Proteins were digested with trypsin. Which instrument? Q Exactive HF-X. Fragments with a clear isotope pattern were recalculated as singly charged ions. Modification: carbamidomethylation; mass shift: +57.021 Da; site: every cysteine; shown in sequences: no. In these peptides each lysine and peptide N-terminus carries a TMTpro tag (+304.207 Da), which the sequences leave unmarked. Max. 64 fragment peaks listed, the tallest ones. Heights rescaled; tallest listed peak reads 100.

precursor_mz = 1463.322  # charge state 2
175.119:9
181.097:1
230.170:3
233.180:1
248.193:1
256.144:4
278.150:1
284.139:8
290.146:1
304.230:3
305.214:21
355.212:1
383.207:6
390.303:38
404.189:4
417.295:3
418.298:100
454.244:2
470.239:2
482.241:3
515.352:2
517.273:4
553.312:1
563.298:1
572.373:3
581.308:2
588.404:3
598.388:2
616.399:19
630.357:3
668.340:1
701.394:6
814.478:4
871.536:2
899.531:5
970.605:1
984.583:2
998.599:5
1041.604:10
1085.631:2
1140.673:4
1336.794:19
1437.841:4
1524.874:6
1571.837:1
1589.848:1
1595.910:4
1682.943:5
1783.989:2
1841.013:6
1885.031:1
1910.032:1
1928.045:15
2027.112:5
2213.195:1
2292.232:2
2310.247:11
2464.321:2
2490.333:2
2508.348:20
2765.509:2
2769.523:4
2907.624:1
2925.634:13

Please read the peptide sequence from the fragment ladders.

The 2+ precursor at m/z 1463.322 corresponds to a neutral mass of 2924.629 Da.

y series | from C-terminus | start H2O + H+ (19.018):
y1 175.119: +156.101 = R
y2 290.146: +115.027 = D
y3 404.189: +114.043 = N
y4 517.273: +113.084 = L/I
y5 630.357: +113.084 = L/I
y6 701.394: +71.037 = A
y7 814.478: +113.084 = L/I
y9 984.583: +170.105 = a gap that fits A + V, or G + L/I (order open)
y10 1041.604: +57.021 = G
y11 1140.673: +99.069 = V
y13 1336.794: +196.121 = a gap that fits P + V (order open)
y14 1437.841: +101.047 = T
y15 1524.874: +87.033 = S
y16 1595.910: +71.036 = A
y17 1682.943: +87.033 = S
y18 1783.989: +101.046 = T
y19 1841.013: +57.024 = G
y20 1928.045: +87.032 = S
y21 2027.112: +99.067 = V
y22 2213.195: +186.083 = W
y23 2310.247: +97.052 = P
y25 2508.348: +198.101 = a gap that fits P + T (order open)
From the final y ion to the whole peptide (MH+): 417.29 = L/I with the terminal +304.21

b series | from N-terminus | start H+ (1.007):
b1 418.298: +417.291 = L/I with the terminal +304.21
b2 515.352: +97.054 = P
b3 616.399: +101.047 = T
b5 899.531: +283.132 = a gap that fits P + W (order open)
b6 998.599: +99.068 = V
b7 1085.631: +87.032 = S
b? 1589.848: +504.217 = an unresolved gap
b? 1885.031: +295.183 = an unresolved gap

Reading, N- to C-terminus: LPTPWVSGTSAST[196.121]VG[170.105]LALLNDR (unresolved stretches are given as masses). L is written for L/I.

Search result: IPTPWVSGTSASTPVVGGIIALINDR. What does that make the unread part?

196.121 Da is PV, whose residues add up to 196.121.
170.105 Da is GI, whose residues add up to 170.106.
Calculated mass 2924.630 Da; observed 2924.629 Da.

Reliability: secure, 99%
Labelled peaks: {"175.119": "y1+", "290.146": "y2+", "404.189": "y3+", "517.273": "y4+", "630.357": "y5+", "701.394": "y6+", "814.478": "y7+", "984.583": "y9+", "1041.604": "y10+", "1140.673": "y11+", "1336.794": "y13+", "1437.841": "y14+", "1524.874": "y15+", "1595.910": "y16+", "1682.943": "y17+", "1783.989": "y18+", "1841.013": "y19+", "1928.045": "y20+", "2027.112": "y21+", "2213.195": "y22+", "2310.247": "y23+", "2508.348": "y25+", "418.298": "b1+", "515.352": "b2+", "616.399": "b3+", "899.531": "b5+", "998.599": "b6+", "1085.631": "b7+", "1589.848": "b13+", "1885.031": "b16+", "1910.032": "y20-H2O+", "2292.232": "y23-H2O+", "2490.333": "y25-H2O+", "598.388": "b3-H2O+", "1571.837": "b13-H2O+", "390.303": "a1+", "588.404": "a3+", "871.536": "a5+", "970.605": "a6+", "2925.634": "p+", "256.144": "internal PW-CO", "284.139": "internal PW", "383.207": "internal PWV", "470.239": "internal PWVS", "482.241": "internal PTPW", "581.308": "internal PTPWV", "668.340": "internal PTPWVS", "305.214": "intact tag"}